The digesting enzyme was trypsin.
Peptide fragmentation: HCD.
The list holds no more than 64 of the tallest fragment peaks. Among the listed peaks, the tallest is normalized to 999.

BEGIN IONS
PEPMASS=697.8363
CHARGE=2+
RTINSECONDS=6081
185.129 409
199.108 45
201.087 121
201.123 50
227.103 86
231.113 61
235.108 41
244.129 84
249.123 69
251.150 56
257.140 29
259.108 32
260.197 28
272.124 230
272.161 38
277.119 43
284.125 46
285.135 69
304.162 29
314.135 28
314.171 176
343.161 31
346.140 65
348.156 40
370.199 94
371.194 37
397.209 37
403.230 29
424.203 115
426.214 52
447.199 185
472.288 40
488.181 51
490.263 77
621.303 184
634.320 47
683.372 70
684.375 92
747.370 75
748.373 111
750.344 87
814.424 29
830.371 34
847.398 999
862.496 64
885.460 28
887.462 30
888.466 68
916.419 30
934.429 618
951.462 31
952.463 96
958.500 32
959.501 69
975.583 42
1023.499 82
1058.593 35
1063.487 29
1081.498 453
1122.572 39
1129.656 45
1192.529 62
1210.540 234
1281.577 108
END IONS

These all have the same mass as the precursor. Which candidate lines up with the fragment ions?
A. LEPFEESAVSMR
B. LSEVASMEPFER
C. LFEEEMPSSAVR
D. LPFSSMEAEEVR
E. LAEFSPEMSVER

Answer: E
The counts of b and y ions that match are 1 for A, 4 for B, 2 for C, 2 for D and 13 for E.

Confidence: 0.99
Labelled peaks:
847.398,y7
934.429,y8
1081.498,y9
185.129,b2
1210.540,y10
621.303,y5
314.171,b3
201.087,internal AE
424.203,y7²⁺
1281.577,y11
750.344,y6
227.103,internal PE
490.263,y4
249.123,internal EF-CO
1192.529,y10-H2O
199.108,internal PE-CO
277.119,internal EF
235.108,internal FS
348.156,internal AEF
830.371,y7-NH3
259.108,internal EF-H2O
916.419,y8-H2O
1063.487,y9-H2O
403.230,y3
304.162,y2
314.135,internal SPE
Looks chimeric with: DGVVAGFPM(+15.99)QDIK (2+), giving y2 260.197, b3 272.124, b4 371.194, y6 747.370, y8 951.462